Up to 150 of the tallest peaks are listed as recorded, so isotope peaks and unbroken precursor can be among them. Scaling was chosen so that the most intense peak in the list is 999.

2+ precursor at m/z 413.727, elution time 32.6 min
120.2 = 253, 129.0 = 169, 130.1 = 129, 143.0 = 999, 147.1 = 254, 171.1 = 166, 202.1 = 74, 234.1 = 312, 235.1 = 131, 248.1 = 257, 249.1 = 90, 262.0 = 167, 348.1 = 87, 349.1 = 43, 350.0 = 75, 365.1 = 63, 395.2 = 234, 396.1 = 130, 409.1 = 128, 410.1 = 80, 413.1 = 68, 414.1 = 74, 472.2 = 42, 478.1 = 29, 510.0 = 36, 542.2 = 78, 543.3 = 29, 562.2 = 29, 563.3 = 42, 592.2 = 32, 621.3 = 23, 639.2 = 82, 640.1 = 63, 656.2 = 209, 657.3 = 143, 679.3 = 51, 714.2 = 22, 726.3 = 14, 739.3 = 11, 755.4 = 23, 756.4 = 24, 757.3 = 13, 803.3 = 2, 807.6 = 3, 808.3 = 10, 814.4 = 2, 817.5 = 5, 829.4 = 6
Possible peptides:
1. AVNFFTK [almost certain, 99%]
Modifications: none; Cleavages seen: 6 of 6; Residues whose order the peaks leave open: none
Assigned peaks: imm(F) at 120.2, y1-H2O+ at 129.0, a2+ at 143.0, y1+ at 147.1, b2+ at 171.1, y2+ at 248.1, y3+ at 395.2, y4+ at 542.2, y4+ iso1 at 543.3, b5-NH3+ at 562.2, y5-NH3+ at 639.2, y5+ at 656.2, y6+ at 755.4

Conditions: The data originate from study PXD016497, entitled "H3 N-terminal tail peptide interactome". This sample is of Xenopus laevis origin. Recorded for this sample: material: egg extract; extract: biotinylated H3.3 N-terminal tail peptide pull-down, streptavidin beads. Proteins were subjected to digestion with trypsin. Instrument used: Orbitrap Fusion. Fragmentation used: HCD. Fragment m/z values are accurate only to about 0.5.